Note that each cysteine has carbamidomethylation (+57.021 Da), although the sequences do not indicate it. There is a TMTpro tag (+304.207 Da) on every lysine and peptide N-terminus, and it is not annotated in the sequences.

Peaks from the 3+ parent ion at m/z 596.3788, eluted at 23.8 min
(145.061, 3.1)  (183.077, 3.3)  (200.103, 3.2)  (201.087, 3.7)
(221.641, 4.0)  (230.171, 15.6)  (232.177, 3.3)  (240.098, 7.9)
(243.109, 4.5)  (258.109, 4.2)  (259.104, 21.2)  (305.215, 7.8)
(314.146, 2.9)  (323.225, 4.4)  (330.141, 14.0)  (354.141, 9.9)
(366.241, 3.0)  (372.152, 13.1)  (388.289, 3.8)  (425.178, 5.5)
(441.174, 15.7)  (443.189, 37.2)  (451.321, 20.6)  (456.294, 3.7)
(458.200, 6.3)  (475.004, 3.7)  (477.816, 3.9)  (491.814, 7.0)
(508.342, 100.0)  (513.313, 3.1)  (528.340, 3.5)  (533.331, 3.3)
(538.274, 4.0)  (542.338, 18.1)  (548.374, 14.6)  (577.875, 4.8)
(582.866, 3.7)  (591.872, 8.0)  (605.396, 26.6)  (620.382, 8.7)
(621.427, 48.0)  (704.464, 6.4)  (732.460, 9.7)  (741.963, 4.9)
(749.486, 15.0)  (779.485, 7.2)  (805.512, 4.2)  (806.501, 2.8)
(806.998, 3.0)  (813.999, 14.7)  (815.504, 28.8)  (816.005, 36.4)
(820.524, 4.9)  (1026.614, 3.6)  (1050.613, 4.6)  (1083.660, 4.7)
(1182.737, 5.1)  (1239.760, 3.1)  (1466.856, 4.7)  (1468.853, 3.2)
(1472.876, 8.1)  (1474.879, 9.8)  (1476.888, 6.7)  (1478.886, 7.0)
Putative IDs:
#1 KSSATVGPK (confidence 0.99)
PTMs: only the fixed ones | Matched intensity: 22% | Bond coverage: 7 of 8 | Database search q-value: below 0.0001 | Protein: Histone H2AX (H2ax, P27661) | Position in protein: 120-128 | Observed mass: 1786.115 Da | Order not fixed by the main ion series: none
Marked peaks: 451.321 [y1 +K]; 548.374 [y2 +P]; 605.396 [y3 +G]; 704.464 [y4 +V]; 805.512 [y5 +T]; 1050.613 [y8 +SSA]; 456.294 [b3^2+ +KSS]; 491.814 [b4^2+ +A]; 1083.660 [b5 +T]; 542.338 [b5^2+]; 1182.737 [b6 +V]; 591.872 [b6^2+]; 1239.760 [b7 +G]; 620.382 [b7^2+]; 533.331 [b5-H2O^2+]; 582.866 [b6-H2O^2+]; 305.215 [cleaved tag]

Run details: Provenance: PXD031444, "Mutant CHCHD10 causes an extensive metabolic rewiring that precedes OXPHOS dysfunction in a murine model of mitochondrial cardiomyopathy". Organism(s): Mus musculus. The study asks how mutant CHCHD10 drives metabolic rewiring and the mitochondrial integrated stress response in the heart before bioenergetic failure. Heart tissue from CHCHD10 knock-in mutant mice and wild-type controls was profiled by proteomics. Conditions of this sample: material: heart. Protease for the digest: trypsin. Tandem mass spectra were obtained on Orbitrap Fusion Lumos by means of HCD fragmentation.